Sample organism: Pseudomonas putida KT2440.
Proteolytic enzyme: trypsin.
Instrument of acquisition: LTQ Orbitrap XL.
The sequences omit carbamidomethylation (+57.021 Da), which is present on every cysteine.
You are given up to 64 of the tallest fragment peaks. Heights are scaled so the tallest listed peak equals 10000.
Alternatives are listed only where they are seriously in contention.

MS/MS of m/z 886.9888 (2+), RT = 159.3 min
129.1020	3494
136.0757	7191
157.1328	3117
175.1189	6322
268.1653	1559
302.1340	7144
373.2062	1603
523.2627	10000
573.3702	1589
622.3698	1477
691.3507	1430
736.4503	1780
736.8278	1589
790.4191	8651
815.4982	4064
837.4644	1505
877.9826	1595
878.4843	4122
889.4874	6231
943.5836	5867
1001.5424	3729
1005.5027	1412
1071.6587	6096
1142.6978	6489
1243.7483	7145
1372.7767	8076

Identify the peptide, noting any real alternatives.
VSDVETAQKEILTIAR
Assignment confidence: almost certain

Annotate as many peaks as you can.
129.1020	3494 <unassigned>
136.0757	7191 <unassigned>
157.1328	3117 <unassigned>
175.1189	6322 <y1>
268.1653	1559 <unassigned>
302.1340	7144 <b3>
373.2062	1603 <unassigned>
523.2627	10000 <unassigned>
573.3702	1589 <y5>
622.3698	1477 <y11²⁺>
691.3507	1430 <unassigned>
736.4503	1780 <unassigned>
736.8278	1589 <unassigned>
790.4191	8651 <unassigned>
815.4982	4064 <y7>
837.4644	1505 <y15²⁺>
877.9826	1595 <precursor-H2O²⁺>
878.4843	4122 <precursor-NH3²⁺>
889.4874	6231 <unassigned>
943.5836	5867 <y8>
1001.5424	3729 <unassigned>
1005.5027	1412 <unassigned>
1071.6587	6096 <y9>
1142.6978	6489 <y10>
1243.7483	7145 <y11>
1372.7767	8076 <y12>

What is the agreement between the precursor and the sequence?
The error is -2.8 ppm, given a calculated m/z of 886.9913.

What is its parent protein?
Flagellar motor switch protein FliG (fliG, Q88ET5), residues 305 to 320.

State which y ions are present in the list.
y1, y5, y7, y8, y9, y10, y11, y12 and y15.

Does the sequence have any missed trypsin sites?
Cleavage was missed after K9, for a total of 1.